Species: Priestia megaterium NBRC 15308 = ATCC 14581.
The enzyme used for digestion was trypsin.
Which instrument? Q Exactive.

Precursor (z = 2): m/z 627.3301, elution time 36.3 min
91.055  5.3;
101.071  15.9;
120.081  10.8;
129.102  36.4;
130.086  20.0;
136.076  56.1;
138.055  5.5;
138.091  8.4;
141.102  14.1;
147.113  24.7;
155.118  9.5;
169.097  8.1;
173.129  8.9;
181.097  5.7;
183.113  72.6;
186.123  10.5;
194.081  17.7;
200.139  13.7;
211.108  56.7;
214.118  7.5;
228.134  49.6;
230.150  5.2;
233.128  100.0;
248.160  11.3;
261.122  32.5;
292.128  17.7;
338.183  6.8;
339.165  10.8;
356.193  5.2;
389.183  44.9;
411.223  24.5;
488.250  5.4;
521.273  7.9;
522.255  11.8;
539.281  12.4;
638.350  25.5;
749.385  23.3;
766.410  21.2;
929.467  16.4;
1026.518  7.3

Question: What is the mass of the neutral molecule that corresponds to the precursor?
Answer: 1252.646 Da, the result of (m/z minus 1.00728) times 2.

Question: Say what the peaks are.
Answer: 101.071 is imm(Q), 129.102 is y1-H2O+, 130.086 is y1-NH3+, 136.076 is imm(Y), 147.113 is y1+, 200.139 is a2+, 211.108 is b2-NH3+, 228.134 is b2+, 230.150 is y2-H2O+, 233.128 is int PY-CO, 248.160 is y2+, 261.122 is int PY, 292.128 is int YQ, 356.193 is int QVQ, 389.183 is int PYQ, 411.223 is y3+, 488.250 is b4+, 521.273 is y4-H2O+, 522.255 is y4-NH3+, 539.281 is y4+, 638.350 is y5+, 749.385 is y6-NH3+, 766.410 is y6+, 929.467 is y7+, 1026.518 is y8+

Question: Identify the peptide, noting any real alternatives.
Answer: {"LNPYQVQYTK": 0.99}

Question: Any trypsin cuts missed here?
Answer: No.

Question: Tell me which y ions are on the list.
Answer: y1, y2, y3, y4, y5, y6, y7 and y8.

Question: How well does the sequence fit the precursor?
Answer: Computed m/z 627.3299, giving +0.4 ppm error.